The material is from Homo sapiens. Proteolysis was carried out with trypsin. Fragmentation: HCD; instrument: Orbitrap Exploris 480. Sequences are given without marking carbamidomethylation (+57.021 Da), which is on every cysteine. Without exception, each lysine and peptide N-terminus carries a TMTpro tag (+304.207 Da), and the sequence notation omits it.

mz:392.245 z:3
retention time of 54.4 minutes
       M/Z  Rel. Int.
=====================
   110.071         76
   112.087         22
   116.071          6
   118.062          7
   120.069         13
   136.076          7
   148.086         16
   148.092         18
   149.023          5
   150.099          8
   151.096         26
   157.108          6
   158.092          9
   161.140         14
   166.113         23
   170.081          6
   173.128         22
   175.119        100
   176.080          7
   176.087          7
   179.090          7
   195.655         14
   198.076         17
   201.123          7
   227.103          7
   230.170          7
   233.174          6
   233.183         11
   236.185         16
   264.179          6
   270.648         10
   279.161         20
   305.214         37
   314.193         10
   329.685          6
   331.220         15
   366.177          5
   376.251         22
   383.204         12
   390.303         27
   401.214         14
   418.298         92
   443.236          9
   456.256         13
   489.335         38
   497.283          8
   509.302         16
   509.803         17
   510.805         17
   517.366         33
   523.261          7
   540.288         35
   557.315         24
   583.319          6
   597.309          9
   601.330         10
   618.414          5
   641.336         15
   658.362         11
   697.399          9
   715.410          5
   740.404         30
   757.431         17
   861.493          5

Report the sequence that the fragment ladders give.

At charge 3+, a precursor m/z of 392.245 gives a neutral mass of 1173.713 Da.

y series, C-terminal end first, starting from the mass of water plus a proton (19.018):
y1 175.119: +156.101 = R
y2 331.220: +156.101 = R
y4 557.315: +226.095 = possibly E + P
y5 658.362: +101.047 = T
y6 757.431: +99.069 = V
From the final y ion to the full peptide (MH+): 417.29 = L/I with the terminal +304.21

From the N-terminus, the b series, with one proton (1.007) as its origin:
b1 418.298: +417.291 = L/I with the terminal +304.21
b2 517.366: +99.068 = V
b3 618.414: +101.048 = T

Sequence with mass gaps: LVT{226.095}RR. L stands for leucine or isoleucine, which have the same mass.

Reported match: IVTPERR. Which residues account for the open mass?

226.095 = PE (calculated 226.095)
Calculated mass 1173.715 Da; observed 1173.713 Da.

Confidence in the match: 0.99
Assignments: 175.119 (y1) | 331.220 (y2) | 166.113 (y2++) | 557.315 (y4) | 279.161 (y4++) | 658.362 (y5) | 329.685 (y5++) | 757.431 (y6) | 418.298 (b1) | 517.366 (b2) | 618.414 (b3) | 157.108 (y1-H2O) | 158.092 (y1-NH3) | 314.193 (y2-NH3) | 443.236 (y3-NH3) | 540.288 (y4-NH3) | 270.648 (y4-NH3++) | 641.336 (y5-NH3) | 740.404 (y6-NH3) | 390.303 (a1) | 173.128 (internal VT-CO) | 201.123 (internal VT) | 227.103 (internal PE) | 383.204 (internal PER) | 112.087 (R-NH3 immonium) | 305.214 (intact tag)